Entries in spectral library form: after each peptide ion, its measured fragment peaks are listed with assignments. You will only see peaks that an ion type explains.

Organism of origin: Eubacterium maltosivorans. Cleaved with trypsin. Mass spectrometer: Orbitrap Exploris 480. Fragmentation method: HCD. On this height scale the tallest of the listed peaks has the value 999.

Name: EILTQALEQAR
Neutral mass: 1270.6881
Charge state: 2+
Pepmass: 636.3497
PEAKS
1029.570 [450] y9
916.475 [999] y8
815.435 [635] y7
798.411 [228] y7-NH3
687.374 [931] y6
616.339 [503] y5
503.255 [384] y4
243.134 [529] b2
215.139 [940] a2
$$$$
Probability correct: 99%

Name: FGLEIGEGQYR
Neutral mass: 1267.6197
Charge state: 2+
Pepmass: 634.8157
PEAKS
951.453 [501] y8
822.413 [463] y7
709.328 [999] y6
523.261 [231] y4
318.182 [225] b3
243.134 [188] internal LE
215.138 [290] internal LE-CO
205.097 [165] b2
136.076 [241] imm(Y)
120.081 [214] imm(F)
$$$$
Probability correct: 99%

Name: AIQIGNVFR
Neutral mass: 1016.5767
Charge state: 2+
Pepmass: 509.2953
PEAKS
833.459 [731] y7
705.401 [788] y6
592.318 [999] y5
322.187 [163] y2
313.186 [305] b3
185.129 [196] b2
157.133 [775] a2
101.071 [361] imm(Q)
$$$$
Probability correct: 99%